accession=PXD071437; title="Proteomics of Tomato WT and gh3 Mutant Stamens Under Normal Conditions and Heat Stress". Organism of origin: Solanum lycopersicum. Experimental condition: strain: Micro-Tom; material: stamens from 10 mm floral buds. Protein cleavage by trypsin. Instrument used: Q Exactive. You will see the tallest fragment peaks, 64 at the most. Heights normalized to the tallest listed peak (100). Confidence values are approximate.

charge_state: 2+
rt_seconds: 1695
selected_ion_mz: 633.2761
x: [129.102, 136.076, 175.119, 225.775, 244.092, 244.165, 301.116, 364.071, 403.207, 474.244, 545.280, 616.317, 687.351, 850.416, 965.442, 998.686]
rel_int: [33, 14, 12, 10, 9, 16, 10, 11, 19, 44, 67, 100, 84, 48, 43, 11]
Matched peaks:
175.119: y1
403.207: y5
474.244: y6
545.280: y7
616.317: y8
687.351: y9
850.416: y10
965.442: y11
301.116: b3
244.092: QD internal
136.076: imm Y
Peptide: DGQDYAAAAGGGGR
Probability: 0.99
Other possibilities: n/a
Mods: none
Chemical formula: C50H76N18O21
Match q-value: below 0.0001
Observed mass: 1264.538 Da